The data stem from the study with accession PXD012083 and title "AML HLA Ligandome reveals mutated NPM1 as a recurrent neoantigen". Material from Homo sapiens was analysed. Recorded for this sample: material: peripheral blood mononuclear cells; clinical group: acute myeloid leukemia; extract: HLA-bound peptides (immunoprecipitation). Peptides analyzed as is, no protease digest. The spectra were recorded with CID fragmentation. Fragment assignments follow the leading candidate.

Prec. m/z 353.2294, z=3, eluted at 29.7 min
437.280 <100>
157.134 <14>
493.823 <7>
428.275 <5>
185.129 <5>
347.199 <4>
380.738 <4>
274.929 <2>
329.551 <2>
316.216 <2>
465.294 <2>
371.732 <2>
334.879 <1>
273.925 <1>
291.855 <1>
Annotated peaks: a2 157.134 | b2 185.129 | y7^3 291.855 | y5^2 316.216 | y8^3 329.551 | y6-H2O^2 371.732 | y6^2 380.738 | y7-H2O^2 428.275 | y7^2 437.280 | y8^2 493.823
Likeliest peptide: AILEKSRLK
Assignment confidence: 0.75
Other possibilities: ALLELSKKR, probability 0.25